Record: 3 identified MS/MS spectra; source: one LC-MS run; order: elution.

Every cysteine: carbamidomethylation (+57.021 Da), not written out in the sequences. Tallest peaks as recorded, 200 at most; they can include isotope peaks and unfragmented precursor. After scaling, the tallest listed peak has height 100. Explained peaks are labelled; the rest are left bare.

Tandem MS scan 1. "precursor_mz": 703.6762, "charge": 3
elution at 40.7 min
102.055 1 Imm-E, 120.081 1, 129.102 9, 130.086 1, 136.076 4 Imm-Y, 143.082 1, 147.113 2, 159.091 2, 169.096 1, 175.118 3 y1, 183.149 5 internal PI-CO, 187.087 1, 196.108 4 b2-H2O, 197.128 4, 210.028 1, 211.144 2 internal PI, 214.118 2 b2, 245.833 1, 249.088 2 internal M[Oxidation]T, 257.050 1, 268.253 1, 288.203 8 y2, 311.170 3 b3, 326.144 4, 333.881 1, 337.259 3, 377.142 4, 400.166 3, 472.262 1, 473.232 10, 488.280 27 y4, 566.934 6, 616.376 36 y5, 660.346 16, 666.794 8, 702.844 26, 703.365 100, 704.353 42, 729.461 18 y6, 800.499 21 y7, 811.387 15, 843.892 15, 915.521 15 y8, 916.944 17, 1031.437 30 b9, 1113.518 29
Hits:
1. [Formyl]-GKPIM[Oxidation]TDEDYDALKAELR (0.85)
2. none of these (0.15)
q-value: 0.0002; Protein match: Uncharacterized protein (CHLRE_07g340200v5, A8ITK6); Order not fixed by the main ion series: G1-K2, I4-D9, A15-E16

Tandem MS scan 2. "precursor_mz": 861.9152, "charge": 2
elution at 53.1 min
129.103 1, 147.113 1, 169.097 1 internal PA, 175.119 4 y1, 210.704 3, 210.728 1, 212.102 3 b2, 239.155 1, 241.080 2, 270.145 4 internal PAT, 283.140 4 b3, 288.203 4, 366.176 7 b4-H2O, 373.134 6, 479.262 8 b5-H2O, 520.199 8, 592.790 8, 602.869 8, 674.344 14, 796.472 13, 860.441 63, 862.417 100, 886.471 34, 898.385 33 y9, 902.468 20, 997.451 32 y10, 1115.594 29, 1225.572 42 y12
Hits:
1. NPATILDVGCGFGGTSR as its M+1 isotope (0.90)
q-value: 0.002; Protein match: Cyanobacterial-type MPBQ/MSBQ methyltransferase (CHLRE_14g624350v5, Q6WEE4); Order not fixed by the main ion series: N1-P2, T4-I5, L6-D7, G9-S16

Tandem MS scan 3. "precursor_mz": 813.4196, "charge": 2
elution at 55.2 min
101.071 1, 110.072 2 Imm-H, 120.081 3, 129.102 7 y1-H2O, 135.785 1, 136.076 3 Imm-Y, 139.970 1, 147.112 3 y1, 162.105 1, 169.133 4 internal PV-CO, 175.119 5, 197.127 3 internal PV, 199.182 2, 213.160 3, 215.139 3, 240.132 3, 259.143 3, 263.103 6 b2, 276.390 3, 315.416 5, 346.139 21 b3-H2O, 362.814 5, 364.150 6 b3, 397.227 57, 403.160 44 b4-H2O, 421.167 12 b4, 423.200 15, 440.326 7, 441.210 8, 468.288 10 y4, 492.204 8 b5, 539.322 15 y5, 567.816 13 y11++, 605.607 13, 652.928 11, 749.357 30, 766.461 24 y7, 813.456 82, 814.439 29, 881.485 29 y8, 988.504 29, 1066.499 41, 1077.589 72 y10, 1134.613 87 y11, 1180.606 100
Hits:
1. [Formyl]-YATGAGPVDNLAAHLK (0.90)
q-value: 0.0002; Protein match: Chlorophyll a-b binding protein, chloroplastic (LhcI-4, Q75VY7); Order not fixed by the main ion series: Y1-A2, P7-V8, N10-L11, A13-L15

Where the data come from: organism=Chlamydomonas reinhardtii. Recorded for this sample: material: cells, membrane-enriched pellet; treatment: UV-B; time: 16 h; medium: High Salt Medium. Proteolytic enzyme: trypsin. MS used: Q Exactive HF.